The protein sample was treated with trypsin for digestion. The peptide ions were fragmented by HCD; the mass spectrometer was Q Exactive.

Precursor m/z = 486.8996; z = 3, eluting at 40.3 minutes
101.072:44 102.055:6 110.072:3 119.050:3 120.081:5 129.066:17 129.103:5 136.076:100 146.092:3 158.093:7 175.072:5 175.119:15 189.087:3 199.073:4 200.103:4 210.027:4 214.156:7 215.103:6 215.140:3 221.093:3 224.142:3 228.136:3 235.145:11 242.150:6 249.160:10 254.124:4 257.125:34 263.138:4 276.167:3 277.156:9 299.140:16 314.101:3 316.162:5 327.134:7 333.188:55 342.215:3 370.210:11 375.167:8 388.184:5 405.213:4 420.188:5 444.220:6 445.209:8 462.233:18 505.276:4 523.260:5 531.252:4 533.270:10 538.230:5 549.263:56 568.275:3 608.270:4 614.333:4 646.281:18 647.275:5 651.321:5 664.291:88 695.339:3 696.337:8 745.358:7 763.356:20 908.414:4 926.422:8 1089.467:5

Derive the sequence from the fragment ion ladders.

At charge 3+, a precursor m/z of 486.8996 gives a neutral mass of 1457.677 Da.

Start at 19.018 (water plus a proton) and follow the y series from the C-terminus:
y1 175.119: +156.101 = R
y2 276.167: +101.048 = T
y3 333.188: +57.021 = G
y4 462.233: +129.045 = E
y5 549.263: +87.030 = S
y6 664.291: +115.028 = D
y7 763.356: +99.065 = V
y8 926.422: +163.066 = Y
Between the last y ion and the whole peptide (MH+): 532.26 = a gap, left open

Reading the b ions from the N-terminus, with a proton (1.007) as the start:
b? 129.066: +128.059 = possibly Q, or A + G (order not shown)
b? 257.125: +128.059 = Q
b? 370.210: +113.085 = L/I
b? 533.270: +163.060 = Y
b? 696.337: +163.067 = Y

Putting the steps together: (128.059 Da)QLYYVDSEGTR. This is not a full sequence. L is written for L/I.

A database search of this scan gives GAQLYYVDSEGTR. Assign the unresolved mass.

- GA: calculated 128.059, observed 128.059
Its calculated mass is 1457.679 Da, and the precursor gives 1457.677.

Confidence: firm, 99%
Annotated peaks: 101.072 a2+ | 102.055 imm. E | 129.066 b2+ | 136.076 imm. Y | 158.093 y1-NH3+ | 175.119 y1+ | 200.103 int AQ | 214.156 int QL-CO | 215.103 int VD | 235.145 int YV-CO | 242.150 int QL | 249.160 int LY-CO | 257.125 b3+ | 263.138 int YV | 276.167 y2+ | 277.156 int LY | 299.140 int YY-CO | 316.162 y3-NH3+ | 327.134 int YY | 333.188 y3+ | 342.215 a4+ | 370.210 b4+ | 405.213 int QLY | 444.220 y4-H2O+ | 445.209 y4-NH3+ | 462.233 y4+ | 505.276 a5+ | 531.252 y5-H2O+ | 533.270 b5+ | 549.263 y5+ | 568.275 int QLYY | 646.281 y6-H2O+ | 664.291 y6+ | 696.337 b6+ | 745.358 y7-H2O+ | 763.356 y7+ | 908.414 y8-H2O+ | 926.422 y8+